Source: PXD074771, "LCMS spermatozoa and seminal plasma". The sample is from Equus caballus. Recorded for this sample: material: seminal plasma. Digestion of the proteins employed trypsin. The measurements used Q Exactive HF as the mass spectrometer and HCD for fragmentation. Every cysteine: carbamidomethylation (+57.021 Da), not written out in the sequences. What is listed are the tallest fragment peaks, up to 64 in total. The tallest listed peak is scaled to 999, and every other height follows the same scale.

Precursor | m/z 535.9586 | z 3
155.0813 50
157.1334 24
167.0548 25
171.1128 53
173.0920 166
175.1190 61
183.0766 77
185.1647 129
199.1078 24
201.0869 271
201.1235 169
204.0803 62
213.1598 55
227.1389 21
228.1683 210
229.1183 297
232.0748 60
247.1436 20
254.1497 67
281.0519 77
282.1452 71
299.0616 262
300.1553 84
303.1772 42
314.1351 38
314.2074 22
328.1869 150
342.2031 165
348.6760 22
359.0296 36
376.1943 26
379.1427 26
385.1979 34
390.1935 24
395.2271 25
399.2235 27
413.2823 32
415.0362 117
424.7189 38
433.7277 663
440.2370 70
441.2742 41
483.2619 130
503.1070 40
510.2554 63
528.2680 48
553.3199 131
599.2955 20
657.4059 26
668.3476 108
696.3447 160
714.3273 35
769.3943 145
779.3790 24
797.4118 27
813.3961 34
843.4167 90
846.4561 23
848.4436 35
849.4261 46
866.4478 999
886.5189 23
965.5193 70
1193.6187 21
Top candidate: EAVLDIVPTDIHQR
Conf.: 99%
Formula: C70H116N20O23; Monoisotopic mass: 1604.8522 Da; Intensity explained: 73%; Cleavages seen: 12 of 13; Protein's organism: Equus caballus; Neutral mass: 1604.854 Da; Residues whose order the peaks leave open: E1-A2
Assignments:
866.4478  y7
433.7277  y7²⁺
229.1183  internal LD
201.0869  b2
201.1235  internal LD-CO
173.0920  a2
342.2031  internal LDI
328.1869  internal VLD
769.3943  y6
553.3199  y4
483.2619  y8²⁺
185.1647  internal VL-CO
668.3476  y5
300.1553  b3
183.0766  b2-H2O
282.1452  b3-H2O
440.2370  y3
965.5193  y8
510.2554  b5-H2O
175.1190  y1
213.1598  internal VL
171.1128  internal AV
528.2680  b5
849.4261  y7-NH3
303.1772  y2
441.2742  internal VLDI
314.1351  internal PTD
424.7189  y7-H2O²⁺
848.4436  y7-H2O
385.1979  y6²⁺
399.2235  internal AVLD
376.1943  y6-H2O²⁺
395.2271  b4-H2O
199.1078  internal PT
1193.6187  y10